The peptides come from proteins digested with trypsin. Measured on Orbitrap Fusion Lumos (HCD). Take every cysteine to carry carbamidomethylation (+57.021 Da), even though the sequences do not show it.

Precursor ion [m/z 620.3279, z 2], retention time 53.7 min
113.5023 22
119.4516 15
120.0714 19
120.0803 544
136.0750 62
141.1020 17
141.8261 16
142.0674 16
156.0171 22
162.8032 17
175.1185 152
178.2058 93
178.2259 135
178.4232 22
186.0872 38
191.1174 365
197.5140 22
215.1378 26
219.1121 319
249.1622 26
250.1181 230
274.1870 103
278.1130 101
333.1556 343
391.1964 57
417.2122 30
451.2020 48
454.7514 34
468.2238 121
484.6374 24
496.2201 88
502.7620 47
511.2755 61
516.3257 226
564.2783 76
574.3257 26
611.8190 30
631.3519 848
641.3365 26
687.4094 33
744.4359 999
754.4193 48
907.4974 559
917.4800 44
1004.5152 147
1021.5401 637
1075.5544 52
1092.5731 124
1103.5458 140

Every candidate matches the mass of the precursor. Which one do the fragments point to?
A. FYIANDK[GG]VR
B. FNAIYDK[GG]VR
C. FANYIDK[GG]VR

C, FANYIDK[GG]VR. Counting the matched b and y ions gives 5 for A, 7 for B and 12 for C.

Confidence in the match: very strong
Identified fragments: [(120.0803, "Imm-F"), (136.0750, "Imm-Y"), (175.1185, "y1"), (186.0872, "internal AN"), (191.1174, "a2"), (219.1121, "b2"), (250.1181, "internal NY-CO"), (274.1870, "y2"), (278.1130, "internal NY"), (333.1556, "b3"), (391.1964, "internal NYI"), (468.2238, "a4"), (496.2201, "b4"), (502.7620, "y7-NH3 2+"), (511.2755, "y7 2+"), (516.3257, "y3"), (611.8190, "prec-NH3 2+"), (631.3519, "y4"), (744.4359, "y5"), (907.4974, "y6"), (1004.5152, "y7-NH3"), (1021.5401, "y7"), (1075.5544, "y8-NH3"), (1092.5731, "y8")]